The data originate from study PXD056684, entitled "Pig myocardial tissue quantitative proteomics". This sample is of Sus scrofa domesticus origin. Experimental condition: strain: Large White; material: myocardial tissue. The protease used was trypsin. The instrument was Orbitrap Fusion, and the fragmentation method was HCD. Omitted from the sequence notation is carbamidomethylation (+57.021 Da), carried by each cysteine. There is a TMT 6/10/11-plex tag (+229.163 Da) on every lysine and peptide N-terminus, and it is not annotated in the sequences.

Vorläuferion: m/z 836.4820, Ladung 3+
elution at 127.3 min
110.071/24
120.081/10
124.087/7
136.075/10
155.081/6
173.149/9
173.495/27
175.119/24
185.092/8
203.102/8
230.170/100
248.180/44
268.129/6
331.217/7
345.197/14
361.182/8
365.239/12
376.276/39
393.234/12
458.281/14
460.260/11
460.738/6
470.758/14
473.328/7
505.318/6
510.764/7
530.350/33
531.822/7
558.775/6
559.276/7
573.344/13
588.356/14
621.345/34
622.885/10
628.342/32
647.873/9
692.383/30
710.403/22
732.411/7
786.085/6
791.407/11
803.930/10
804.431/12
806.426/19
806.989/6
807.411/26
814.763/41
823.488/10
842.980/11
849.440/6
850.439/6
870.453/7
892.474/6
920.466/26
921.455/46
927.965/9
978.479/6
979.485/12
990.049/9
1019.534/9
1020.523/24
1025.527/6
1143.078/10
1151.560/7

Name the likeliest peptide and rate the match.
TELHIPDLDLKEDPGK
Match confidence: 0.90
Also possible: TELHIPDLDLKEDGPK (0.05)

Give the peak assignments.
ion	m/z
cleaved tag	230.170
y1	376.276
y3	530.350
imm(H)	110.071
b4	710.403
b3	573.344
b2	460.260
y11++	842.980
y7++	622.885
b5	823.488
b1	331.217

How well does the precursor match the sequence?
The mass error is -0.4 ppm, as the calculated m/z is 836.4823.

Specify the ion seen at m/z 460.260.
m/z 460.260: b2, the first 2 residues (TE), charge 1+.